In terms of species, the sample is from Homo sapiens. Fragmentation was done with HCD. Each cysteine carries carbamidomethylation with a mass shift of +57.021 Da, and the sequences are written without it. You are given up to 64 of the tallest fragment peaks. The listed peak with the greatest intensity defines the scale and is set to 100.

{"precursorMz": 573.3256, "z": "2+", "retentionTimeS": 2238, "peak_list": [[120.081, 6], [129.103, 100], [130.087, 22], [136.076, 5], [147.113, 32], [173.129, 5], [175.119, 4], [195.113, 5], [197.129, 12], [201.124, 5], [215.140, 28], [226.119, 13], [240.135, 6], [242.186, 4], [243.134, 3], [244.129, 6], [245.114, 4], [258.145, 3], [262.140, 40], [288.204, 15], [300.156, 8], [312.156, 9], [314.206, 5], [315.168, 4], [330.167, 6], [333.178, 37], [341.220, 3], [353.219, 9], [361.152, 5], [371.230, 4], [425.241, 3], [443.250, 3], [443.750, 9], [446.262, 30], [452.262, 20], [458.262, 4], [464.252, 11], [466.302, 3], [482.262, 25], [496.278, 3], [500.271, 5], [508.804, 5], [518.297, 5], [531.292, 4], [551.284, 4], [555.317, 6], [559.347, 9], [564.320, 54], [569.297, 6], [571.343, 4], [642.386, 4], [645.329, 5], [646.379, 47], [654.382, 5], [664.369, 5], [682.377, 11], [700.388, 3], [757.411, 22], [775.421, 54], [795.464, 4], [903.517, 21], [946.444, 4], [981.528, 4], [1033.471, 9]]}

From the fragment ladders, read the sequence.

At charge 2+, a precursor m/z of 573.3256 gives a neutral mass of 1144.637 Da.

y ions in order from the C-terminus, measured from water plus a proton (19.018):
y1 147.113: +128.095 = K
y2 262.140: +115.027 = D
y3 333.178: +71.038 = A
y4 446.262: +113.084 = L/I
y5 559.347: +113.085 = L/I
y6 646.379: +87.032 = S
y7 775.421: +129.042 = E
y8 903.517: +128.096 = K
Final y -> MH+: 242.13 = a gap, perhaps E + L/I, or K + N

For the b series, read from the N-terminus and start from a proton (1.007):
b2 243.134: +242.127 = a gap, perhaps E + L/I, or K + N
b3 371.230: +128.096 = K
b4 500.271: +129.041 = E
b6 700.388: +200.117 = a gap, perhaps L/I + S, or T + V

Result: <gap 242.127>KESLLADK, incomplete where a mass is shown. L is written for L/I.

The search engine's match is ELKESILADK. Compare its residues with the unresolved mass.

EL weighs 242.127, for the gap of 242.127.
Total: 1144.634 Da calculated, 1144.637 Da from the precursor.

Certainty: very high
Identified fragments:
147.11,y1
262.14,y2
333.18,y3
446.26,y4
559.35,y5
646.38,y6
775.42,y7
903.52,y8
452.26,y8²⁺
508.80,y9²⁺
243.13,b2
371.23,b3
500.27,b4
700.39,b6
129.10,y1-H2O
130.09,y1-NH3
244.13,y2-H2O
245.11,y2-NH3
315.17,y3-H2O
757.41,y7-H2O
443.75,y8-NH3²⁺
353.22,b3-H2O
482.26,b4-H2O
569.30,b5-H2O
682.38,b6-H2O
795.46,b7-H2O
981.53,b9-H2O
215.14,a2
564.32,p-H2O²⁺
173.13,internal SI-CO
201.12,internal SI
240.14,internal KE-H2O
242.19,internal LK
258.15,internal KE
300.16,internal LAD
312.16,internal ESI-H2O
314.21,internal SIL
330.17,internal ESI
443.25,internal ESIL
458.26,internal LKES